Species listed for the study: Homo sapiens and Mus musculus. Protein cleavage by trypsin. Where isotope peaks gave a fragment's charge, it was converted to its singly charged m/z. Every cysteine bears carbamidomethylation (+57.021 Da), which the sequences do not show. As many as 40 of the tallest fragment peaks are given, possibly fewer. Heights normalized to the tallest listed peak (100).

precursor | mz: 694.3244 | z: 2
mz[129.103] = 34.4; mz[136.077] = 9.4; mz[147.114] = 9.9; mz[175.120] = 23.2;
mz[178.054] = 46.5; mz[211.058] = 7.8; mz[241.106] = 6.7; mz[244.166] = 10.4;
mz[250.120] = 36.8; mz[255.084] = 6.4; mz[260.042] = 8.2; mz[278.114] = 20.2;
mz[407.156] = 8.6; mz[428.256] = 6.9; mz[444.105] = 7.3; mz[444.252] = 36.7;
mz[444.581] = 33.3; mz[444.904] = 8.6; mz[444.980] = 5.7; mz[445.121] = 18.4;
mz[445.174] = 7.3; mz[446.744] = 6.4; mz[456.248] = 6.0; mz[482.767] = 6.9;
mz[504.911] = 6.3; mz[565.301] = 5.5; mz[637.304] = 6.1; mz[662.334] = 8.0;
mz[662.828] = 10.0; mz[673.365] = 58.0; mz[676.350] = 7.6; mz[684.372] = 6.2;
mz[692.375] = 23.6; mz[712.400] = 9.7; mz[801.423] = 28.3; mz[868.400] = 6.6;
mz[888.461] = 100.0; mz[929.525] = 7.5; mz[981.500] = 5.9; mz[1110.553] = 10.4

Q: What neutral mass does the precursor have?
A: First m/z − 1.00728, then × 2: 1386.634 Da.

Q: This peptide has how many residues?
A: Peptide length = 11 residues.

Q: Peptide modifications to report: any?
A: Yes. Modification entry: oxidation on M5.

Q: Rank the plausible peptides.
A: NYELM(+15.99)ESEKTK
Estimated confidence: confident
Alternatives: none in contention

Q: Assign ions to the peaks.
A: 129.103 y(1)-H2O; 136.077 imm(Y); 147.114 y(1); 250.120 a(2); 278.114 b(2); 407.156 b(3); 637.304 y(10)++; 868.400 y(7); 981.500 y(8); 1110.553 y(9)

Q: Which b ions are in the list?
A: b2 and b3.

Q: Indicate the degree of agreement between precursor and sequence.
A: Theory gives m/z 694.3241; the error is then +0.4 ppm.

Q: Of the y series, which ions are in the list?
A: y1, y7, y8, y9 and y10.

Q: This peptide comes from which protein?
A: Erlin-2 (ERLIN2, O94905, Homo sapiens), residues 182 to 192; number of other genes with the same peptide: 1.